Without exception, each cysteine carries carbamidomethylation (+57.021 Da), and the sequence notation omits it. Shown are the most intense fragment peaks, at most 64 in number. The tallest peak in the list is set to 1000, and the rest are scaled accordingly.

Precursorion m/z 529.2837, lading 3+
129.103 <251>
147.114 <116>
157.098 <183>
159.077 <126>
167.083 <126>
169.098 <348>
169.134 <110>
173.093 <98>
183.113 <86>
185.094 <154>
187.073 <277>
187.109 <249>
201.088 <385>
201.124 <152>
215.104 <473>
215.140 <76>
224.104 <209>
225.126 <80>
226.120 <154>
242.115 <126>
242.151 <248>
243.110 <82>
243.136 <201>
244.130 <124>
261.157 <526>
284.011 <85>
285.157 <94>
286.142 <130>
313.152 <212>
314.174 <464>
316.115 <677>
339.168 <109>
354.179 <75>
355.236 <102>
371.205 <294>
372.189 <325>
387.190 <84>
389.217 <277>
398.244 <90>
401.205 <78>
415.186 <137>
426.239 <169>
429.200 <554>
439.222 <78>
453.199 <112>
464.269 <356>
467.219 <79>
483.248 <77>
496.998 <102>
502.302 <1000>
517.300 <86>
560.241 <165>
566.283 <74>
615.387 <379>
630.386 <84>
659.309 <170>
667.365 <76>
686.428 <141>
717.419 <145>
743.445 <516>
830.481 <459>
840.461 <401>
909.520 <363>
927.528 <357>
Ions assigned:
| m/z | ion |
|---|---|
| 129.103 | y1-H2O |
| 147.114 | y1 |
| 157.098 | internal PS-CO |
| 159.077 | internal DA-CO |
| 167.083 | internal PS-H2O |
| 173.093 | internal AE-CO |
| 185.094 | internal PS |
| 187.073 | internal DA |
| 187.109 | a2 |
| 201.088 | internal AE |
| 215.104 | b2 |
| 215.140 | internal EL-CO |
| 224.104 | internal PSG-H2O |
| 225.126 | internal EL-H2O |
| 242.115 | internal PSG |
| 242.151 | internal LQ |
| 243.110 | internal QN |
| 243.136 | internal EL |
| 244.130 | y2-NH3 |
| 261.157 | y2 |
| 286.142 | b3 |
| 313.152 | internal PSGA |
| 314.174 | internal AEL |
| 316.115 | internal DAE |
| 355.236 | internal ILQ |
| 371.205 | y3-H2O |
| 372.189 | y3-NH3 |
| 387.190 | a4 |
| 389.217 | y3 |
| 415.186 | b4 |
| 426.239 | internal PSGAI |
| 429.200 | internal DAEL |
| 464.269 | y9++ |
| 502.302 | y4 |
| 615.387 | y5 |
| 659.309 | b6 |
| 686.428 | y6 |
| 743.445 | y7 |
| 830.481 | y8 |
| 909.520 | y9-H2O |
| 927.528 | y9 |
Proposed sequence: VDAELMPSGAILQNK
Probability: 0.99
Elemental formula: C68H116N18O23S
Calculated mass: 1584.8181 Da
Cleavages seen: 12 of 14
Order not shown by the fragments: V1-D2, L5-M6

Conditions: This one is from Homo sapiens. The experiment used HCD for fragmentation.